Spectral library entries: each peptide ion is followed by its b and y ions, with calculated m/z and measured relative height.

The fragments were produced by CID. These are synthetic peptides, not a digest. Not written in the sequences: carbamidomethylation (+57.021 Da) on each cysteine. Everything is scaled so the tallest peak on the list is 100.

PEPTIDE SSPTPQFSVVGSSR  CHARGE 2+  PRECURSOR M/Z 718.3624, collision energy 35
262.151 1 y2
272.124 1 b3
346.190 1 y7++
349.183 1 y3
373.172 4 b4
406.204 7 y4
470.225 1 b5
483.754 1 y9++
505.273 4 y5
532.280 23 y10++
582.804 1 y11++
598.283 1 b6
604.341 3 y6
631.330 100 y12++
674.846 2 y13++
691.373 5 y7
745.352 1 b7
832.384 1 b8
838.442 3 y8
931.452 2 b9
966.500 1 y9
1030.520 4 b10
1063.553 28 y10
1087.542 1 b11
1164.601 2 y11
1174.574 1 b12
1261.606 2 b13
1261.654 2 y12

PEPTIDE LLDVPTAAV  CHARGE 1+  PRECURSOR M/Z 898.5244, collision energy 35
260.160 1 y3
342.202 3 b3
361.208 1 y4
441.271 4 b4
458.261 100 y5
538.324 2 b5
557.329 7 y6
639.371 4 b6
672.356 3 y7
710.408 47 b7
781.445 70 b8
785.440 1 y8

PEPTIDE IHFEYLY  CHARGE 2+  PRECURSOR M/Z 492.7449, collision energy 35
182.081 31 y1
251.150 1 b2
264.134 1 b4++
295.165 6 y2
345.666 1 b5++
398.219 2 b3
402.208 10 b6++
436.203 1 y6++
458.229 5 y3
527.261 7 b4
587.271 1 y4
690.325 11 b5
734.340 1 y5
803.409 100 b6
871.398 1 y6

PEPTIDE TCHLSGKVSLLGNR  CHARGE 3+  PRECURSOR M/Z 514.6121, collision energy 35
175.119 10 y1
200.076 2 b3++
230.137 5 y4++
256.618 1 b4++
262.086 15 b2
286.679 3 y5++
289.162 4 y2
300.134 3 b5++
330.195 3 y6++
346.183 56 y3
379.730 3 y7++
392.692 10 b7++
399.145 12 b3
442.226 30 b8++
443.777 18 y8++
459.267 47 y4
472.288 12 y9++
485.742 18 b9++
542.284 25 b10++
572.346 52 y11++
572.352 52 y5
598.826 42 b11++
599.261 42 b5
627.337 8 b12++
640.875 100 y12++
656.282 7 b6
659.383 44 y6
684.359 6 b13++
758.452 14 y7
784.377 12 b7
883.445 5 b8
943.568 1 y9
970.477 1 b9
1030.600 2 y10
1083.562 1 b10

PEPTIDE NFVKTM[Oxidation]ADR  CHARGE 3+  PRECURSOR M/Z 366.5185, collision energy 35
175.119 2 y1
181.095 1 y3++
245.145 1 b4++
254.613 1 y4++
262.119 18 b2
290.146 1 y2
305.137 1 y5++
369.184 4 y6++
369.186 4 b6++
404.705 1 b7++
418.718 100 y7++
462.218 1 b8++
489.282 1 b4
492.253 13 y8++
508.218 1 y4
590.330 1 b5
609.266 1 y5
737.361 1 y6
737.365 1 b6

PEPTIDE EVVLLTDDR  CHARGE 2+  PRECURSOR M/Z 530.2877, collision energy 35
175.119 1 y1
229.118 9 b2
290.146 7 y2
310.156 18 y5++
328.187 10 b3
366.698 3 y6++
405.173 20 y3
416.232 9 y7++
441.271 10 b4
465.766 1 y8++
506.221 100 y4
554.355 14 b5
619.305 71 y5
655.403 5 b6
732.389 35 y6
770.429 2 b7
831.457 23 y7
885.456 1 b8
930.525 1 y8